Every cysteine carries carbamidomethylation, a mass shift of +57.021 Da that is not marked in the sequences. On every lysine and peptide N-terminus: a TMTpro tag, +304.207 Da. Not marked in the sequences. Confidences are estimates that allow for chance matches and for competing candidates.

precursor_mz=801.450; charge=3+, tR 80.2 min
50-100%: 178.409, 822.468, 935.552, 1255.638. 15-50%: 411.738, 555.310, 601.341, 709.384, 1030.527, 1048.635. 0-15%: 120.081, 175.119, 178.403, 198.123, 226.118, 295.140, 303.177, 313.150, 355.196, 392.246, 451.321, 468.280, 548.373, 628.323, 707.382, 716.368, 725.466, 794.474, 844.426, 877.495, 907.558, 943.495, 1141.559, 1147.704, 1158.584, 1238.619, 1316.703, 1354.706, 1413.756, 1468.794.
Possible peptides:
* SYPGLLIVPQSVQDNALQR	99%
Modified residues: only the fixed ones
Chemical formula: C101[13C]7H177N27[15N]2O32
Monoisotopic mass: 2401.3290 Da
Share of listed intensity explained: 75%
Backbone bonds with an ion: 15 of 18
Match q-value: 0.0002
From protein: Myotubularin-related protein 5 (SBF1, O95248)
Residues: 1165-1183
Measured neutral mass: 2401.328 Da
Residues the ladder does not order: P3-G4, N15-L17
Matched peaks: {"y1": 175.119, "PQ-CO internal": 198.123, "PQ internal": 226.118, "PQS-H2O internal": 295.140, "y2": 303.177, "PQS internal": 313.150, "b1": 392.246, "b2": 555.310, "y5": 601.341, "y11(2+)": 628.323, "b4": 709.384, "y6": 716.368, "a5": 794.474, "b5": 822.468, "y7": 844.426, "a6": 907.558, "b6": 935.552, "y8": 943.495, "y9": 1030.527, "b7": 1048.635, "y10-NH3": 1141.559, "b8": 1147.704, "y10": 1158.584, "y11-NH3": 1238.619, "y11": 1255.638, "y12": 1354.706}

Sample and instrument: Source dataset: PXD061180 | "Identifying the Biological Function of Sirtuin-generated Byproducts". This one is from Homo sapiens. Experimental condition: strain: HCT116; material: cell lysate; extract: soluble fraction after 48-58 °C heat gradient; multiplexed treatments: water control, O-acetyl-ADP-ribose, ADP-ribose, nicotinamide, NAD, AMP (1 mM each). Cleaved with trypsin. Acquisition: HCD on Orbitrap Fusion Lumos.